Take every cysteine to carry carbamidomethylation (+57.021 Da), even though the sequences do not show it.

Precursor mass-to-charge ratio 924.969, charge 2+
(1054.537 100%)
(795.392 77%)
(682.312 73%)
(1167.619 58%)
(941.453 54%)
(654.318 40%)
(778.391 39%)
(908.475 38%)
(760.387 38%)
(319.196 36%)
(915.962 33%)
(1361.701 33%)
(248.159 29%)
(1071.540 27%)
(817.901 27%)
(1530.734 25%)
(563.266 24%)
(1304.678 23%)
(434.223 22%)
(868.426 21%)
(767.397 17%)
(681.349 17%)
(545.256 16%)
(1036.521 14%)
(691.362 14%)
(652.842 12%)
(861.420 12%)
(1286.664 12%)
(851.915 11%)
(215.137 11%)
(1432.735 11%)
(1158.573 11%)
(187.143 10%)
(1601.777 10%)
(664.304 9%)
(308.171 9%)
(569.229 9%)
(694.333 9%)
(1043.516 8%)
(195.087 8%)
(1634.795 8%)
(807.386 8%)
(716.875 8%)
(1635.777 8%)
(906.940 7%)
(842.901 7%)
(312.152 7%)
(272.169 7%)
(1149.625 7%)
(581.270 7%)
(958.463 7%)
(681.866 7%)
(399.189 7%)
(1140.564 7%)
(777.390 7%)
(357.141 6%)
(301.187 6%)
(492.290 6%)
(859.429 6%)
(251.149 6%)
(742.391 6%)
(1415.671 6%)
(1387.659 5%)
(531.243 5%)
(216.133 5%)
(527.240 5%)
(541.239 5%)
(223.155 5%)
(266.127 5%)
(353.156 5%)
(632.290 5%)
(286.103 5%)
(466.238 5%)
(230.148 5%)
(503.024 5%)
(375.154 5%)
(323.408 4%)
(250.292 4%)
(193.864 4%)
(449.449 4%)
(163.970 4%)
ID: ITDSAGHILYSKEDATK (99%)
Modified residues: none | Elemental formula: C80H129N21O29 | Matched intensity: 85% | Cleavages seen: 16 of 16 | Organism: Homo sapiens | Observed mass: 1847.923 Da | Stretches of unproven order: none
Annotation: 248.159 is y2, 319.196 is y3, 434.223 is y4, 563.266 is y5, 691.362 is y6, 778.391 is y7, 941.453 is y8, 1054.537 is y9, 1167.619 is y10, 1304.678 is y11, 652.842 is y11++, 1361.701 is y12, 681.349 is y12++, 1432.735 is y13, 716.875 is y13++, 760.387 is y14++, 1634.795 is y15, 817.901 is y15++, 868.426 is y16++, 215.137 is b2, 545.256 is b6, 682.312 is b7, 795.392 is b8, 908.475 is b9, 1071.540 is b10, 1158.573 is b11, 1286.664 is b12, 1530.734 is b14, 1601.777 is b15, 851.915 is b16++, 230.148 is y2-H2O, 301.187 is y3-H2O, 1036.521 is y9-H2O, 312.152 is b3-H2O, 399.189 is b4-H2O, 527.240 is b6-H2O, 664.304 is b7-H2O, 777.390 is b8-H2O, 1140.564 is b11-H2O, 842.901 is b16-H2O++, 187.143 is a2, 654.318 is a7, 767.397 is a8, 915.962 is precursor-H2O++, 195.087 is internal GH, 216.133 is internal SK, 223.155 is internal HI-CO, 251.149 is internal HI, 308.171 is internal GHI, 353.156 is internal SAGH

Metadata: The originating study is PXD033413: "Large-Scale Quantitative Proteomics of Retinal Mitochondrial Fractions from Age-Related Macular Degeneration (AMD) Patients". Origin (species): Homo sapiens. Recorded for this sample: material: retinal pigment epithelium, organelle-enriched fraction; clinical group: no AMD (Minnesota Grading System stage 1). The enzyme used for digestion was trypsin. Tandem mass spectra were obtained on Orbitrap Fusion Lumos.